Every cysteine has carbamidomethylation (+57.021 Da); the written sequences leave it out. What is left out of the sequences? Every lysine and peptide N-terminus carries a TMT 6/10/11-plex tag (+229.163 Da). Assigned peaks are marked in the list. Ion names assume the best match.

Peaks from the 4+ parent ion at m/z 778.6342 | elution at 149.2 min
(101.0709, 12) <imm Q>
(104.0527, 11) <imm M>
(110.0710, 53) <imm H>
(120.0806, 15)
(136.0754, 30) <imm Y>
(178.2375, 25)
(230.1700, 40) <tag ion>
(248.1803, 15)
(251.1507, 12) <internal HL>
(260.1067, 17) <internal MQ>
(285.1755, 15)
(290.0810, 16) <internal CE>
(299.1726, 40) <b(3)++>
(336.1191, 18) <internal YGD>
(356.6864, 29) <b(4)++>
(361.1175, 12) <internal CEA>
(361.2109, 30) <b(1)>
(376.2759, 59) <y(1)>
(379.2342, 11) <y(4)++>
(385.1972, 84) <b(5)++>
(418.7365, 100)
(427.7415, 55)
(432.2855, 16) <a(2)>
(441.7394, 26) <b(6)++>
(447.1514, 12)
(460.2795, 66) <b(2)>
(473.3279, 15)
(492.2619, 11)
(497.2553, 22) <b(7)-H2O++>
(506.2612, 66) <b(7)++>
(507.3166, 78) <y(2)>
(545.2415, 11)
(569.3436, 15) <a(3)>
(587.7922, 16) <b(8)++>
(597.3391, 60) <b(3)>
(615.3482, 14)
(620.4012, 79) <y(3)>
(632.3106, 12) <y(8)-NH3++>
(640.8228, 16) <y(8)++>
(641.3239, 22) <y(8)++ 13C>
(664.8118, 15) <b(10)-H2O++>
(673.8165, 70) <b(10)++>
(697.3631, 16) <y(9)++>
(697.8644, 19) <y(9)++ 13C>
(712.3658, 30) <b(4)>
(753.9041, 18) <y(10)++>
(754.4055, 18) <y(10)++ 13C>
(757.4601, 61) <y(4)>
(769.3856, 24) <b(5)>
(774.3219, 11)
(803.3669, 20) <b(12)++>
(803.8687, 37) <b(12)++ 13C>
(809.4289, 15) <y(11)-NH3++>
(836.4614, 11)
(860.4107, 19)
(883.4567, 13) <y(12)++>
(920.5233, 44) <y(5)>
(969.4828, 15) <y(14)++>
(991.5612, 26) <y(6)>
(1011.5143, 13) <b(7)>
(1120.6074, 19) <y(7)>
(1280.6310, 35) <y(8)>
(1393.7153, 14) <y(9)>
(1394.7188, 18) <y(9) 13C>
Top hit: MVHN(deam)GIEYGDMQLICEAYHLMK
Confidence: confident, 99%
Competing matches: none in contention
Mods: deamidation on N4; Explained intensity: 82%; Backbone bonds with an ion: 19 of 21; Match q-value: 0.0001; Organism: Felis catus; Neutral mass: 3110.508 Da

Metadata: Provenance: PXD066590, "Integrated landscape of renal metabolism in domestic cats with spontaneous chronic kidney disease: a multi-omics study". Sample: Felis catus. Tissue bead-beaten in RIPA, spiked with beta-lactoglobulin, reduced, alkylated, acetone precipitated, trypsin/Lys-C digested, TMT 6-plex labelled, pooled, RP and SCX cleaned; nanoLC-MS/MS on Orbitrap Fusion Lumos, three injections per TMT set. The protein sample was treated with trypsin for digestion. Instrument of acquisition: Orbitrap Fusion Lumos.